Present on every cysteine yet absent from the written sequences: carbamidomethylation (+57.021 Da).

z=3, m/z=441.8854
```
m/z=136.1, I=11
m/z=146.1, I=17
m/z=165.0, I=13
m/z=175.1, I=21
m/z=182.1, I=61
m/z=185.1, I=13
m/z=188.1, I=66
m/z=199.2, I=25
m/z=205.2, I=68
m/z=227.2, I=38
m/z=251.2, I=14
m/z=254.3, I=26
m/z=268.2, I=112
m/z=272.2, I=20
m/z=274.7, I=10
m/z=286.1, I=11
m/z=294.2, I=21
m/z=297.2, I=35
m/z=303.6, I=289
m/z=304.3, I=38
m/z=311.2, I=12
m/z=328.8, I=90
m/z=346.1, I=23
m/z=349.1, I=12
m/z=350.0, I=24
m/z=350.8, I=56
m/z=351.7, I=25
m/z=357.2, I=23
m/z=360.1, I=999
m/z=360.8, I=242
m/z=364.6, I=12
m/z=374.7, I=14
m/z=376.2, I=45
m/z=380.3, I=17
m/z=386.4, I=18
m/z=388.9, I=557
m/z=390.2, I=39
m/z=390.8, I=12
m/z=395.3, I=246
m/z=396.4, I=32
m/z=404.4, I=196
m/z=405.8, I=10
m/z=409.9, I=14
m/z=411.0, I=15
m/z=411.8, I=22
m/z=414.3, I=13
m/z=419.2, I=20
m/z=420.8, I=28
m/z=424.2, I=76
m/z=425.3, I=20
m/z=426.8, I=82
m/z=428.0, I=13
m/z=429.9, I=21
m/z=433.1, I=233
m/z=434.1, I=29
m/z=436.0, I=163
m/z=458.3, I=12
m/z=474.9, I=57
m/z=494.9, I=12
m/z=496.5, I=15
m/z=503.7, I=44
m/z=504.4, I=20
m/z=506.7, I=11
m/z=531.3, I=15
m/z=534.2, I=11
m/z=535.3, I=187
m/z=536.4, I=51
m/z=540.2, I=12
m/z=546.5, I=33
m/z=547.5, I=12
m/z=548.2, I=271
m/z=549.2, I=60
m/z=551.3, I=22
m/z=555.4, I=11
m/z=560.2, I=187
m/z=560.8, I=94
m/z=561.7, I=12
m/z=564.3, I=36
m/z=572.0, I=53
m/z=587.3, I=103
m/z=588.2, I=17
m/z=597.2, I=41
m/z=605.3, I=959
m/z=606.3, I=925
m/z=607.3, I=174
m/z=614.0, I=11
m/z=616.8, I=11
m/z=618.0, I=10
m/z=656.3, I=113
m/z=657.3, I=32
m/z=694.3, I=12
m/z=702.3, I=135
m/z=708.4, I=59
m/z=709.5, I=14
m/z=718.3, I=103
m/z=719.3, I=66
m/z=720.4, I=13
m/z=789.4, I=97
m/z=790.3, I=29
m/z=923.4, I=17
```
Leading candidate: HLNAVALGDGGHY (prob. 99%)
Chemical formula: C58H86N18O18
Precursor error: -1.8 ppm
Matched intensity: 49%
Backbone bonds with an ion: 7 of 12
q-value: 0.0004
Source protein: Alpha-1B-glycoprotein (A1BG, P04217)
Protein's organism: Homo sapiens
Observed mass: 1322.634 Da
Annotated peaks:
- y1, 182.1
- b5^2, 268.2
- b7^2 or y7^2, 360.1
- y3, 376.2
- b8^2, 388.9
- y8^2, 395.3
- y4, 433.1
- y4+i, 434.1
- b10^2, 474.9
- b5, 535.3
- b5+i, 536.4
- y5, 548.2
- y5+i, 549.2
- b12^2, 572.0
- y6, 605.3
- y7, 718.3
- y8, 789.4
- y8+i, 790.3

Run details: This one is from Homo sapiens. Conditions of this sample: method: Orbitrap Fusion Lumos, chymotrypsin digest, CID. Proteins were proteolysed with chymotrypsin. Fragmentation used: CID. Expect fragment mass errors of up to 0.5 m/z.